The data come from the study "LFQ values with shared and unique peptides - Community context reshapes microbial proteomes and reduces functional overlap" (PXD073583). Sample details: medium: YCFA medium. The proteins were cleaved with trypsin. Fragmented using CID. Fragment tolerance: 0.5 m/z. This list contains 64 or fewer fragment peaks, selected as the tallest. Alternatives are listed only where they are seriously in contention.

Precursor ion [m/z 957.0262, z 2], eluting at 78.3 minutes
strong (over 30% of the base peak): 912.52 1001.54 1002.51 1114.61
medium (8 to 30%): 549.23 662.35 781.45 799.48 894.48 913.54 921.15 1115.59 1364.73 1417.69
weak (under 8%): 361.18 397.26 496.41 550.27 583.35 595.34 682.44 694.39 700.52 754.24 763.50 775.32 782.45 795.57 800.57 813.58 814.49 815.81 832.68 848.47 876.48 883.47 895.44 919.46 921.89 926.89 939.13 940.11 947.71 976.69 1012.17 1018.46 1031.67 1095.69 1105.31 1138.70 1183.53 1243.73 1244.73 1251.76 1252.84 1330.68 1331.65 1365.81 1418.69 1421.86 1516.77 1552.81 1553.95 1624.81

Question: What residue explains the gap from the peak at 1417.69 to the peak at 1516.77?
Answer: Observed difference: 99.08. Matching residue: valine (V). Residue mass: 99.07.

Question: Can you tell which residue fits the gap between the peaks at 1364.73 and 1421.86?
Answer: The spacing of 57.13 matches glycine (G), whose residue mass is 57.02.

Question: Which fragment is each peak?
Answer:
361.18,y3
549.23,y5
662.35,y6
775.32,y7
1001.54,y9
1114.61,y10
1243.73,y11
1330.68,y12
1417.69,y13
1516.77,y14
397.26,b4
496.41,b5
583.35,b6
799.48,b8
912.52,b9
1138.70,b11
1251.76,b12
1364.73,b13
1421.86,b14
1552.81,b15
781.45,b8-H2O
894.48,b9-H2O
550.27,y5 M+1
800.57,b8 M+1
895.44,b9-H2O M+1
913.54,b9 M+1
1002.51,y9 M+1
1115.59,y10 M+1
1244.73,y11 M+1
1252.84,b12 M+1
1331.65,y12 M+1
1365.81,b13 M+1
1418.69,y13 M+1
1553.95,b15 M+1

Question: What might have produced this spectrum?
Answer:
1) AVILVSSELPELLGMADR (almost certain)

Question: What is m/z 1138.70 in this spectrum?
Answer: m/z 1138.70 = b11; the first 11 residues (AVILVSSELPE), charge 1+.